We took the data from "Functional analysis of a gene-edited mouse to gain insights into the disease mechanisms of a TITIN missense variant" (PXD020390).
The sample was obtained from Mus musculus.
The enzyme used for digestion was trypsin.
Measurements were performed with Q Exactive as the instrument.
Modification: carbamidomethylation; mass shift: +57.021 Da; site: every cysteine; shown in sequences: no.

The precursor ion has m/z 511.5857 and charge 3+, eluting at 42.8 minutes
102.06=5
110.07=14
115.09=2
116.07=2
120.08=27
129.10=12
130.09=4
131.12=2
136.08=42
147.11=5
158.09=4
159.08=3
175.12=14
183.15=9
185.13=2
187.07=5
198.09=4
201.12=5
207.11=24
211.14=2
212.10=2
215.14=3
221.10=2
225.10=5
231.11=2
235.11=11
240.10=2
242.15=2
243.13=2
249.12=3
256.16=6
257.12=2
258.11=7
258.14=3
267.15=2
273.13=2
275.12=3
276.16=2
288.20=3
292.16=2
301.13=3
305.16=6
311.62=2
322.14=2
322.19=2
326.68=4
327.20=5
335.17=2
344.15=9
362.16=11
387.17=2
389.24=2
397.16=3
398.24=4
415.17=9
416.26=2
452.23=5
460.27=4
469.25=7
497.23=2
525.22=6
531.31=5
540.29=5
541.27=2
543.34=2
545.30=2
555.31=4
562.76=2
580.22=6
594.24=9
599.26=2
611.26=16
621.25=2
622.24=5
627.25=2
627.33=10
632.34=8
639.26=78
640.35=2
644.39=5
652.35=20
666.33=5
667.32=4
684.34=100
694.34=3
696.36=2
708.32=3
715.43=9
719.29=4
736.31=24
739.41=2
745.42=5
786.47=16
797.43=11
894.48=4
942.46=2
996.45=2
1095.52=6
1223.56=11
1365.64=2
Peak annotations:
m/z 175.12: y1 +R
m/z 322.19: y2 +F
m/z 469.25: y3 +F
m/z 540.29: y4 +A
m/z 684.34: y6 +GS
m/z 797.43: y7 +L
m/z 894.48: y8 +P
m/z 225.10: b2 +SH
m/z 362.16: b3 +H
m/z 525.22: b4 +Y
m/z 639.26: b5 +N
m/z 736.31: b6 +P
m/z 497.23: b9^2 +LGS
m/z 158.09: y1-NH3
m/z 305.16: y2-NH3
m/z 452.23: y3-NH3
m/z 666.33: y6-H2O
m/z 667.32: y6-NH3
m/z 344.15: b3-H2O
m/z 621.25: b5-H2O
m/z 622.24: b5-NH3
m/z 311.62: b5-NH3^2
m/z 719.29: b6-NH3
m/z 708.32: a6
m/z 159.08: SA internal
m/z 183.15: PL-CO internal
m/z 211.14: PL internal
m/z 212.10: NP internal
m/z 258.14: LGS internal
m/z 273.13: HY-CO internal
m/z 275.12: HH internal
m/z 301.13: HY internal
m/z 415.17: HYN internal
m/z 110.07: immonium H
m/z 120.08: immonium F
m/z 136.08: immonium Y
Assignment: SHHYNPLGSAFFR (confidence 99%)
Modified residues: none | Molecular formula: C71H97N21O18 | Calculated mass: 1531.7320 Da | Bonds covered: 10 of 12 | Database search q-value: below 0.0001 | Protein match: Nebulette (Nebl, Q0II04) | Protein positions: 243-255 | Taxon: Mus musculus